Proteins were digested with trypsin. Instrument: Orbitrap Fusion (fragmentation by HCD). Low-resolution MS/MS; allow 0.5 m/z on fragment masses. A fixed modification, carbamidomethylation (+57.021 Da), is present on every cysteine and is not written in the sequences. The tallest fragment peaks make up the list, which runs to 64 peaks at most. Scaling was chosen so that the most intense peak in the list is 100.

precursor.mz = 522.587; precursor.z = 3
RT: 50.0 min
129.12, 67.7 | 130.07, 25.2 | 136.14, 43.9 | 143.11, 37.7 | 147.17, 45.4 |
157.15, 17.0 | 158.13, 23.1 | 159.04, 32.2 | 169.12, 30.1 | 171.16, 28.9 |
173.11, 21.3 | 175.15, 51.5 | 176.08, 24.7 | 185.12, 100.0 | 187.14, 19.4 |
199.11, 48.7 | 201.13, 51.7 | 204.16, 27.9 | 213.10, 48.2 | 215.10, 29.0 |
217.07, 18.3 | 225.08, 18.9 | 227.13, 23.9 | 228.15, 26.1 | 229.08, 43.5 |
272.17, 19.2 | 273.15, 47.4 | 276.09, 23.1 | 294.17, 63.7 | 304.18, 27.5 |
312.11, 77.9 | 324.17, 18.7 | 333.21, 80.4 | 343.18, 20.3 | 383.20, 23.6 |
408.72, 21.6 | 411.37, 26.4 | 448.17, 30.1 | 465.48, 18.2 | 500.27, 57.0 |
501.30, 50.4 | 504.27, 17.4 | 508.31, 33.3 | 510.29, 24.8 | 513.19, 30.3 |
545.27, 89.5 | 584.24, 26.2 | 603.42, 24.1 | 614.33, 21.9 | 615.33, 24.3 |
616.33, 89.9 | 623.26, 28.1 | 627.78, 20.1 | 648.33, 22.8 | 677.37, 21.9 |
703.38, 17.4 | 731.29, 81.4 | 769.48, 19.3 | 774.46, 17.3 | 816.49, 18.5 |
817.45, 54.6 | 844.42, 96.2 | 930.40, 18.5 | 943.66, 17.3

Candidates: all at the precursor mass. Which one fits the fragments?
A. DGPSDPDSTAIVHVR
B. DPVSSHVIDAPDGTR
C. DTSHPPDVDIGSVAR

B. Matched ions (b and y): 7 for A, 17 for B and 6 for C.

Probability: 99%
Fragment ions:
- y_1, 175.15
- y_2, 276.09
- y_3, 333.21
- y_4, 448.17
- y_5, 545.27
- y_5^2, 273.15
- y_6, 616.33
- y_7, 731.29
- y_8, 844.42
- y_11^2, 584.24
- y_12^2, 627.78
- y_13^2, 677.37
- b_2, 213.10
- b_3, 312.11
- b_6, 623.26
- y_1-H2O, 157.15
- y_1-NH3, 158.13
- b_3-H2O, 294.17
- a_2, 185.12